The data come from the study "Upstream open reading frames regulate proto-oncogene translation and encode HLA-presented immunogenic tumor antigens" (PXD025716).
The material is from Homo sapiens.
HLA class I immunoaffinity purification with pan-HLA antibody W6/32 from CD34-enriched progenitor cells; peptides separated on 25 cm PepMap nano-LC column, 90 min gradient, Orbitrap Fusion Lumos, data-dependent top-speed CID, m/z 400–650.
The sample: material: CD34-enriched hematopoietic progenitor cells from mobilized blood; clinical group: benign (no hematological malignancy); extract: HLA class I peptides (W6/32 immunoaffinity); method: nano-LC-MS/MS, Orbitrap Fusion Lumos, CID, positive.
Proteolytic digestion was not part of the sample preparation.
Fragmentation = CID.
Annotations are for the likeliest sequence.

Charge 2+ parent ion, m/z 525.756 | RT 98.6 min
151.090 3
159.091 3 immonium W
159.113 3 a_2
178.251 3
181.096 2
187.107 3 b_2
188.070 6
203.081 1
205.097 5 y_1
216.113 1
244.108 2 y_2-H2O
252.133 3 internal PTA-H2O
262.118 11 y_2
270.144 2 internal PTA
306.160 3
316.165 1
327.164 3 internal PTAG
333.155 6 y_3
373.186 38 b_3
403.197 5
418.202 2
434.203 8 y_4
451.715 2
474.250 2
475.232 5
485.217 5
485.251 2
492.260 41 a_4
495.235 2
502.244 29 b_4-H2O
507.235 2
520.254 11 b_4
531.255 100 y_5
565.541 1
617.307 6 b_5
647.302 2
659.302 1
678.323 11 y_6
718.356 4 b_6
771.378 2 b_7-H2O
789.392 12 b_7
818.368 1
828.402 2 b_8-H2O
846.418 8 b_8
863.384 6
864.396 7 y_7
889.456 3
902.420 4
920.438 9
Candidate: SVWFPTAGW
Conf.: almost certain, 99%
Next best: nothing close
Mods: none; Explained intensity: 81%; Bonds covered: 7 of 8; Source protein: Caspase recruitment domain-containing protein 8 (CARD8, Q9Y2G2); Position in protein: 181-189; Precursor neutral mass: 1049.497 Da